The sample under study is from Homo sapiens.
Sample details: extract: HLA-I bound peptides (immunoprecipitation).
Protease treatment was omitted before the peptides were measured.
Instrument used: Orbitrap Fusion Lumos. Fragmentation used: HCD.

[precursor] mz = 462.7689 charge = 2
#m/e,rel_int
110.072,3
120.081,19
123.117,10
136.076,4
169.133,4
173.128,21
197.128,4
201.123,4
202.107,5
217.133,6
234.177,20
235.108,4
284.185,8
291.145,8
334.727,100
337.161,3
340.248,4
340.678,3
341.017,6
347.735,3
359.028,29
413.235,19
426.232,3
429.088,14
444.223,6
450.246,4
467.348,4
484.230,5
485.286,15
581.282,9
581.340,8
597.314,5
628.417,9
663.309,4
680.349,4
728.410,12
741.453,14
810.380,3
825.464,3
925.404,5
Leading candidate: VPFGAAHIL, probability 99%
PTMs: none; Chemical formula: C45H69N11O10; Backbone bonds with an ion: 4 of 8; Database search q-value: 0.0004; Protein match: Beta-2 adrenergic receptor (ADRB2, P07550); Position in protein: 87-95; Neutral mass: 923.523 Da; Residues the ladder does not order: G4-H7
Peaks accounted for: 581.340 = y6; 728.410 = y7; 825.464 = y8; 413.235 = y8++; 197.128 = b2; 680.349 = b7; 340.678 = b7++; 169.133 = a2; 110.072 = Imm-H; 120.081 = Imm-F